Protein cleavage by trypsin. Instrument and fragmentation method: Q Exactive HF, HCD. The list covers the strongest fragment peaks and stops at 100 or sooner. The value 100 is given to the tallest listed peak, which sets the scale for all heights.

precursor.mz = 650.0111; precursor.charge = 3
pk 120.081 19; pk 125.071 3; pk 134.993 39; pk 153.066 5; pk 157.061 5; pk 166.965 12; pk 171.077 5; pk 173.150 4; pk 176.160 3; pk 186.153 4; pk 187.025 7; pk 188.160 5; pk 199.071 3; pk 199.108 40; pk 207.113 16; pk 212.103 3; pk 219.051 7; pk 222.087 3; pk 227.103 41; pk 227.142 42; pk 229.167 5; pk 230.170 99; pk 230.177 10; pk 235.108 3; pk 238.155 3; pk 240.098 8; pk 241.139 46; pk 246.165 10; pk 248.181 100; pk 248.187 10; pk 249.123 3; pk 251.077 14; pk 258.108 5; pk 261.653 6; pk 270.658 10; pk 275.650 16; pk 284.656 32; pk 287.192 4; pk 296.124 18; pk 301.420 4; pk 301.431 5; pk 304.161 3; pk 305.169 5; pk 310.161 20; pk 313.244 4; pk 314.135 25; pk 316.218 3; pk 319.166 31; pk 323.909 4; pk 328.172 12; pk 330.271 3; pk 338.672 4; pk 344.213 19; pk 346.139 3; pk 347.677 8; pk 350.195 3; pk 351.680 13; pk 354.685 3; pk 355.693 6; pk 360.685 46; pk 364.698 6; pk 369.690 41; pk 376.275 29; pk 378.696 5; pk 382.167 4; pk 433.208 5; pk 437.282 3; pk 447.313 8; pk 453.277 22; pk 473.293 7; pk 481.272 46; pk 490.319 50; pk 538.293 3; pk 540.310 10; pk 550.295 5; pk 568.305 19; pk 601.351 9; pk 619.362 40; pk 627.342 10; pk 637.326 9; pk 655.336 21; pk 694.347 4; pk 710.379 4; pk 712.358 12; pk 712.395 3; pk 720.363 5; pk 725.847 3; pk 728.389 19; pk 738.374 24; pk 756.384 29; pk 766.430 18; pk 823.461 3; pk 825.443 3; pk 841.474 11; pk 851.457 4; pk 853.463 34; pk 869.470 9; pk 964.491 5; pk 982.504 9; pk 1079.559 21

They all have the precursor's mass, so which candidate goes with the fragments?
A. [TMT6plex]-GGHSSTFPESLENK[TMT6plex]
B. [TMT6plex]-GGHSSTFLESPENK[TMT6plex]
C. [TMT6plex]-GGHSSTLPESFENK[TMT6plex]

Select C ([TMT6plex]-GGHSSTLPESFENK[TMT6plex]). A count of matched b and y ions gives 13 for A, 13 for B and 18 for C.

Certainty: very strong
What each peak is: 120.081 imm(F); 199.108 int. PE-CO; 207.113 int. SF-CO; 227.103 int. PE; 230.170 whole tag; 235.108 int. SF; 241.139 b3++; 275.650 b4-H2O++; 284.656 b4++; 287.192 b1; 296.124 int. PES-H2O; 314.135 int. PES; 316.218 a2; 319.166 b5-H2O++; 328.172 b5++; 344.213 b2; 369.690 b6-H2O++; 376.275 y1; 378.696 b6++; 453.277 a3; 473.293 y2-NH3; 481.272 b3; 490.319 y2; 540.310 a4; 550.295 b4-H2O; 568.305 b4; 601.351 y3-H2O; 619.362 y3; 627.342 a5; 637.326 b5-H2O; 655.336 b5; 728.389 a6; 738.374 b6-H2O; 756.384 b6; 766.430 y4; 841.474 a7; 851.457 b7-H2O; 853.463 y5; 869.470 b7; 964.491 y6-H2O; 982.504 y6; 1079.559 y7